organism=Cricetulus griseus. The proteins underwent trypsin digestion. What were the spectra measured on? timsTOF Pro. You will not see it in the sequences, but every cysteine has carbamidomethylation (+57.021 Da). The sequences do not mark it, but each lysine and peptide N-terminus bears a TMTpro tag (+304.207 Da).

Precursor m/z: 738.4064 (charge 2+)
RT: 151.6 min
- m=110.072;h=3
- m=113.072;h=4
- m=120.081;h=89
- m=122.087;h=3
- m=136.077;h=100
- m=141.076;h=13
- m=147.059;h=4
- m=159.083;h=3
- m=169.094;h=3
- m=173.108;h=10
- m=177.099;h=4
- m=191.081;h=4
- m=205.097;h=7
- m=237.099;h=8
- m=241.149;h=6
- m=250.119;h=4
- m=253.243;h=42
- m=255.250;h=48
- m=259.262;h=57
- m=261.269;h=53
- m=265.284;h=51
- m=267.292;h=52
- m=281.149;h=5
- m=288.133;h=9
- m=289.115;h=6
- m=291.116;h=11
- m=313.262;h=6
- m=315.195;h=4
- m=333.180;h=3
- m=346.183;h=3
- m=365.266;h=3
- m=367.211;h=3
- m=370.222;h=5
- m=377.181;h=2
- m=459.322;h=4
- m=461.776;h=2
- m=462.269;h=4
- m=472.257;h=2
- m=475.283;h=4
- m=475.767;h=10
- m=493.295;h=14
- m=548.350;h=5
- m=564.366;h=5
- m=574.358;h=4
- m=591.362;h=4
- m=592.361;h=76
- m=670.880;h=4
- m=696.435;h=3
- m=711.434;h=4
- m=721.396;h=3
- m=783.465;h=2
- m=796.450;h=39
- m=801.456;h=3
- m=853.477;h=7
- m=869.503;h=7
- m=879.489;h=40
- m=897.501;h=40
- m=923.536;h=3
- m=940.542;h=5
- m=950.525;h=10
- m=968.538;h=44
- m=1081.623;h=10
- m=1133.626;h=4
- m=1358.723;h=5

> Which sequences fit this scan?
STVFGTALNYV
How sure: very high

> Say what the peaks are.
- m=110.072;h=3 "unassigned"
- m=113.072;h=4 "unassigned"
- m=120.081;h=89 "imm. F"
- m=122.087;h=3 "unassigned"
- m=136.077;h=100 "imm. Y"
- m=141.076;h=13 "unassigned"
- m=147.059;h=4 "unassigned"
- m=159.083;h=3 "unassigned"
- m=169.094;h=3 "unassigned"
- m=173.108;h=10 "unassigned"
- m=177.099;h=4 "unassigned"
- m=191.081;h=4 "unassigned"
- m=205.097;h=7 "internal FG"
- m=237.099;h=8 "unassigned"
- m=241.149;h=6 "unassigned"
- m=250.119;h=4 "unassigned"
- m=253.243;h=42 "unassigned"
- m=255.250;h=48 "unassigned"
- m=259.262;h=57 "unassigned"
- m=261.269;h=53 "unassigned"
- m=265.284;h=51 "unassigned"
- m=267.292;h=52 "unassigned"
- m=281.149;h=5 "y2"
- m=288.133;h=9 "unassigned"
- m=289.115;h=6 "unassigned"
- m=291.116;h=11 "unassigned"
- m=313.262;h=6 "unassigned"
- m=315.195;h=4 "unassigned"
- m=333.180;h=3 "unassigned"
- m=346.183;h=3 "unassigned"
- m=365.266;h=3 "unassigned"
- m=367.211;h=3 "unassigned"
- m=370.222;h=5 "unassigned"
- m=377.181;h=2 "y3-18"
- m=459.322;h=4 "unassigned"
- m=461.776;h=2 "unassigned"
- m=462.269;h=4 "unassigned"
- m=472.257;h=2 "unassigned"
- m=475.283;h=4 "b2-18"
- m=475.767;h=10 "unassigned"
- m=493.295;h=14 "b2"
- m=548.350;h=5 "unassigned"
- m=564.366;h=5 "a3"
- m=574.358;h=4 "b3-18"
- m=591.362;h=4 "unassigned"
- m=592.361;h=76 "b3"
- m=670.880;h=4 "unassigned"
- m=696.435;h=3 "unassigned"
- m=711.434;h=4 "unassigned"
- m=721.396;h=3 "unassigned"
- m=783.465;h=2 "unassigned"
- m=796.450;h=39 "b5"
- m=801.456;h=3 "unassigned"
- m=853.477;h=7 "unassigned"
- m=869.503;h=7 "a6"
- m=879.489;h=40 "b6-18"
- m=897.501;h=40 "b6"
- m=923.536;h=3 "unassigned"
- m=940.542;h=5 "a7"
- m=950.525;h=10 "b7-18"
- m=968.538;h=44 "b7"
- m=1081.623;h=10 "b8"
- m=1133.626;h=4 "unassigned"
- m=1358.723;h=5 "b10"